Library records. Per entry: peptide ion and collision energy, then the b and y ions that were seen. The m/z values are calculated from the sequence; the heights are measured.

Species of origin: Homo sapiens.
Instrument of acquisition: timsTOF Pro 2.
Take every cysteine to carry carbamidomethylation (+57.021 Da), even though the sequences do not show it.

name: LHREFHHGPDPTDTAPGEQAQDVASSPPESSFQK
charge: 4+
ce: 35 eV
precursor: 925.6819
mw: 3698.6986
peak_mz: [460.230, 509.272, 596.304, 820.421, 822.399, 919.452, 946.437, 994.963, 1006.484, 1081.006, 1093.516, 1097.507, 1161.536, 1164.553, 1189.043, 1263.622, 1378.649, 1647.234]
height: [100, 78, 76, 48, 79, 85, 53, 85, 65, 39, 41, 94, 64, 70, 37, 43, 9, 67]
label: ["y8++", "y4", "y5", "b6", "y7", "y8", "y18++", "y19++", "y9", "y21++", "y10", "b20++", "b21++", "y11", "y23++", "y12", "y13", "y31++"]

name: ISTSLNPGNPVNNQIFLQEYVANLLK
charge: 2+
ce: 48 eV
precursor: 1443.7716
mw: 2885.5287
peak_mz: [616.330, 657.429, 884.447, 949.535, 1080.568, 1450.830, 1549.797]
height: [100, 42, 46, 52, 72, 91, 58]
label: ["b6", "y6", "b9", "y8", "b11", "y12", "b15"]

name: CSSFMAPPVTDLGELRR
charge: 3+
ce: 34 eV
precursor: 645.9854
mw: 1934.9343
peak_mz: [335.102, 578.328, 626.854, 662.373, 727.893, 743.452, 844.943, 881.419, 888.459, 959.527, 1252.701, 1323.738]
height: [78, 71, 99, 22, 65, 49, 75, 72, 100, 36, 46, 55]
label: ["b3", "y10++", "y11++", "y12++", "y13++", "y6", "y15++", "b16++", "y16++", "y8", "y11", "y12"]

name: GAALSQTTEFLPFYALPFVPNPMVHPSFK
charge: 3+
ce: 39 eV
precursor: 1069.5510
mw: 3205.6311
peak_mz: [200.103, 313.187, 400.219, 528.278, 615.325, 629.325, 714.393, 730.373, 1006.484, 1399.719, 1404.217]
height: [9, 100, 56, 43, 67, 74, 44, 63, 32, 49, 52]
label: ["b3", "b4", "b5", "b6", "y5", "b7", "y6", "b8", "b10", "y12", "y24++"]

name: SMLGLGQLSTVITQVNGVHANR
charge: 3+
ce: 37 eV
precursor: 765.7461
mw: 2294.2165
peak_mz: [360.199, 497.258, 502.269, 604.828, 653.348, 654.363, 687.349, 748.402, 767.391, 800.433, 804.944, 866.459, 897.484, 982.537, 994.518, 1039.079, 1095.565, 1208.649, 1307.718, 1408.766, 1495.798]
height: [97, 46, 63, 79, 31, 86, 66, 61, 57, 49, 90, 11, 53, 100, 76, 42, 79, 50, 40, 71, 51]
label: ["y3", "y4", "b5", "y11++", "y6", "y12++", "b7", "y14++", "y7", "b8", "y15++", "y8", "y17++", "y19++", "y9", "y20++", "y10", "y11", "y12", "y13", "y14"]